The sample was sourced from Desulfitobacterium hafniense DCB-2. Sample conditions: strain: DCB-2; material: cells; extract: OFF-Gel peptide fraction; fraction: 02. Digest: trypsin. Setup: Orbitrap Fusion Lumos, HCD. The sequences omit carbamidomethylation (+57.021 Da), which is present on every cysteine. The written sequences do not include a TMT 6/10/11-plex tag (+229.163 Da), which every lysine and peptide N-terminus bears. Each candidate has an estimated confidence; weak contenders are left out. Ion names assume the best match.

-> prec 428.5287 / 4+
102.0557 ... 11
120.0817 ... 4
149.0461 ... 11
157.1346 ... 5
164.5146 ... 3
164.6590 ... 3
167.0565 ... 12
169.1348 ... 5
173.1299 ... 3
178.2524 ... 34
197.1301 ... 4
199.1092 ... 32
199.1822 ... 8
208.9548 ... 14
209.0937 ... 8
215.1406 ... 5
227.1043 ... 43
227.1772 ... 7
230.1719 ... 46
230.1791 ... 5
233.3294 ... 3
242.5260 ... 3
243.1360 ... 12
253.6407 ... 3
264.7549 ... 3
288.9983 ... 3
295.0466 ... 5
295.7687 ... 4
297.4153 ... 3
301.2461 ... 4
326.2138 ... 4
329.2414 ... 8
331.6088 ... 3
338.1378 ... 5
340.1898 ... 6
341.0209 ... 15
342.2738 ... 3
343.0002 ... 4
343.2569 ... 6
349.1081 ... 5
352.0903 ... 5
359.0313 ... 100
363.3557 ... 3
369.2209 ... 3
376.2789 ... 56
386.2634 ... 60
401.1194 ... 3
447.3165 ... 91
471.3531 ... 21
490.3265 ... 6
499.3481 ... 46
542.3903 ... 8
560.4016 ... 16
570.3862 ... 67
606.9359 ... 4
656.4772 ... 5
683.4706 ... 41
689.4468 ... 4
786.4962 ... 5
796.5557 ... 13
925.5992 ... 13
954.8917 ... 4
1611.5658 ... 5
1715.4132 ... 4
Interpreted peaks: {"y2+": 447.3165, "b4+": 570.3862, "b2+": 386.2634, "y1+": 376.2789, "b3+": 499.3481, "intact tag": 230.1719, "internal-EP": 227.1043, "b5+": 683.4706, "internal-EP-CO": 199.1092, "a3+": 471.3531, "y3+": 560.4016, "b7+": 925.5992, "b6+": 796.5557, "internal-LE": 243.1360, "imm E": 102.0557, "internal-EP-H2O": 209.0937, "b1+": 329.2414, "y3-H2O+": 542.3903, "internal-IL-CO": 199.1822, "internal-IL": 227.1772, "internal-LEP": 340.1898, "y5+": 786.4962, "internal-LE-CO": 215.1406, "a1+": 301.2461, "y4+": 689.4468}
Match: VGLAILEPEIAK
Probability: 0.99
Modified residues: only the fixed ones
Precursor mass error: +9.3 ppm
Explained intensity: 66%
Backbone bonds with an ion: 11 of 11
Protein match: Corrinoid protein DSY3155 (DSY3155, Q24SP8)
Location: 73-84
Observed mass: 1710.086 Da